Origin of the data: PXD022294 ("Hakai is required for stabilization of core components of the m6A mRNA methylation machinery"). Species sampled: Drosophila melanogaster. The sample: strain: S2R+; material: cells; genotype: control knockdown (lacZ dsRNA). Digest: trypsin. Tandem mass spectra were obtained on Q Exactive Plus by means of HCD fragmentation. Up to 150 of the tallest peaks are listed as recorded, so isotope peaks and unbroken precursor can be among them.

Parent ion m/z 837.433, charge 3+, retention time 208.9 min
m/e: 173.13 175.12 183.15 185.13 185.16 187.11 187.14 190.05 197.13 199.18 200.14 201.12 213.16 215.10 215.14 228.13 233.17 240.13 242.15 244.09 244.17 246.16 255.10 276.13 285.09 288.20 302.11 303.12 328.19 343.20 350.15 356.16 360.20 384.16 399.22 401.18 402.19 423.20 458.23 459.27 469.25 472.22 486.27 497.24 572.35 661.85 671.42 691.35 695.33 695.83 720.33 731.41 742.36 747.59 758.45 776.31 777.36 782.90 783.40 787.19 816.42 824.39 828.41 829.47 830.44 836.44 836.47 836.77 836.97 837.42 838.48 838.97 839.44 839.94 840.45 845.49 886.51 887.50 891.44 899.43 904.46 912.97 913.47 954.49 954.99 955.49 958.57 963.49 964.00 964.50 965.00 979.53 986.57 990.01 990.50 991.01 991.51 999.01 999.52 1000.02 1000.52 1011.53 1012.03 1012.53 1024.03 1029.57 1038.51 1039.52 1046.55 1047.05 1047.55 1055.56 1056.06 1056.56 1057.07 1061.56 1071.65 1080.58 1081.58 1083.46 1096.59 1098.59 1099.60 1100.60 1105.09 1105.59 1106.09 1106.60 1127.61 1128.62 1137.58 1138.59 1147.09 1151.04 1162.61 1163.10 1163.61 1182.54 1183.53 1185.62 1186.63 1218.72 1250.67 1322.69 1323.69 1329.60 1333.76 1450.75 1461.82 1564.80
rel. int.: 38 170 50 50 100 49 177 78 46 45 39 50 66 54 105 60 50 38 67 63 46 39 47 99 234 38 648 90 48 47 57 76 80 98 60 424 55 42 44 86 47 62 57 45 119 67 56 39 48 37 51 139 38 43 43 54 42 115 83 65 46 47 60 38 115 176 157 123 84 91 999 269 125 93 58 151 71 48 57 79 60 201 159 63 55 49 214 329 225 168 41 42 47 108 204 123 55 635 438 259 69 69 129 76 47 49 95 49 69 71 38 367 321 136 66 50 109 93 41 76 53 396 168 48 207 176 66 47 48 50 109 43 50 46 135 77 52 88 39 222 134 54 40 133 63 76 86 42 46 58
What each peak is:
* 175.12 = y(1)
* 246.16 = y(2)
* 360.20 = y(3)
* 459.27 = y(4)
* 572.35 = y(5)
* 671.42 = y(6)
* 886.51 = y(8)
* 1098.59 = y(10)
* 1185.62 = y(11)
* 1322.69 = y(12)
* 661.85 = y(12)++
* 1450.75 = y(13)
* 1564.80 = y(14)
* 782.90 = y(14)++
* 839.44 = y(15)++
* 912.97 = y(16)++
* 963.49 = y(17)++
* 999.01 = y(18)++
* 1055.56 = y(19)++
* 1105.09 = y(20)++
* 1162.61 = y(21)++
* 302.11 = b(2)
* 401.18 = b(3)
* 1080.58 = y(10)-H2O
* 830.44 = y(15)-H2O++
* 904.46 = y(16)-NH3++
* 954.49 = y(17)-H2O++
* 990.01 = y(18)-H2O++
* 990.50 = y(18)-NH3++
* 1046.55 = y(19)-H2O++
* 173.13 = int. TV-CO
* 185.13 = int. IA
* 185.16 = int. VI-CO
* 187.11 = int. DV-CO
* 200.14 = int. IN-CO
* 201.12 = int. TV
* 213.16 = int. VI
* 215.10 = int. DV
* 228.13 = int. IN
* 328.19 = int. DVI
* 399.22 = int. DVIA
* 303.12 = b(2) isotope
* 402.19 = b(3) isotope
* 783.40 = y(14)++ isotope
* 839.94 = y(15)++ isotope
* 840.45 = y(15)++ 2nd isotope
* 913.47 = y(16)++ isotope
* 954.99 = y(17)-H2O++ isotope
* 955.49 = y(17)-H2O++ 2nd isotope
* 964.00 = y(17)++ isotope
* 964.50 = y(17)++ 2nd isotope
* 965.00 = y(17)++ 3rd isotope
* 991.01 = y(18)-NH3++ isotope
* 991.51 = y(18)-NH3++ 2nd isotope
* 999.52 = y(18)++ isotope
* 1000.02 = y(18)++ 2nd isotope
* 1000.52 = y(18)++ 3rd isotope
* 1047.05 = y(19)-H2O++ isotope
* 1047.55 = y(19)-H2O++ 2nd isotope
* 1056.06 = y(19)++ isotope
* 1056.56 = y(19)++ 2nd isotope
* 1057.07 = y(19)++ 3rd isotope
* 1081.58 = y(10)-H2O isotope
* 1099.60 = y(10) isotope
* 1100.60 = y(10) 2nd isotope
* 1105.59 = y(20)++ isotope
* 1106.09 = y(20)++ 2nd isotope
* 1106.60 = y(20)++ 3rd isotope
* 1163.10 = y(21)++ isotope
* 1186.63 = y(11) isotope
* 1323.69 = y(12) isotope
Top candidate: WDVIATFINQHSPDNTVLVNAR - confident, 99%
Mods: none | Elemental formula: C112H172N32O34 | Calculated mass: 2509.2714 Da | Matched intensity: 59% | Cleavages seen: 19 of 21 | Measured neutral mass: 2509.277 Da | Stretches of unproven order: P13-D14, N15-T16